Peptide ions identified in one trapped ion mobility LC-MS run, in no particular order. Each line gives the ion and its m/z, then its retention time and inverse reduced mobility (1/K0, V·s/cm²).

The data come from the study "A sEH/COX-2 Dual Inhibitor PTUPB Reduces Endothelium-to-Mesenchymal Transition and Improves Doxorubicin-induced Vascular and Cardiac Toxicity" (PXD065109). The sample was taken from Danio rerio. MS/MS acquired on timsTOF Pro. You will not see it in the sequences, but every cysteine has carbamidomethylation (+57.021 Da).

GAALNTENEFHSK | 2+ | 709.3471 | 24.4 min | 0.989
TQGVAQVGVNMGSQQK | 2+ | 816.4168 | 42.4 min | 1.024
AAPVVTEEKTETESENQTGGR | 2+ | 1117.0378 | 22.8 min | 1.239
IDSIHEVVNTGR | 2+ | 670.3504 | 59.7 min | 0.929
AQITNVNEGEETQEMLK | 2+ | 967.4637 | 48.1 min | 1.094
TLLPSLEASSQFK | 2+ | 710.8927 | 66.6 min | 0.941
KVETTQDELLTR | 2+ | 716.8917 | 27.1 min | 0.966
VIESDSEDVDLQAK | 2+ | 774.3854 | 41.1 min | 0.980
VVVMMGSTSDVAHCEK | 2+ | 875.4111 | 63.6 min | 1.136
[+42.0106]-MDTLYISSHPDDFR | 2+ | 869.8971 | 64.0 min | 1.085
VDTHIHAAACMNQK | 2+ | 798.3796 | 23.0 min | 1.011
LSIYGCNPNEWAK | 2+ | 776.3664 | 57.8 min | 0.986
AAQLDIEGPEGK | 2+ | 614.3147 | 30.3 min | 0.860
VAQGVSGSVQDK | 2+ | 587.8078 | 19.7 min | 0.857
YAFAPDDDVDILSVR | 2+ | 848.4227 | 67.0 min | 1.058
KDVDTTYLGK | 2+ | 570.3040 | 23.6 min | 0.862
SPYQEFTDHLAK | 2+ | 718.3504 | 67.7 min | 0.933
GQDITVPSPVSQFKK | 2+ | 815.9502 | 64.4 min | 1.051
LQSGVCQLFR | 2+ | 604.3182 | 61.3 min | 0.869
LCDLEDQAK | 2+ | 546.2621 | 23.9 min | 0.838
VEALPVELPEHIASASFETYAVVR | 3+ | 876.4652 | 68.1 min | 1.068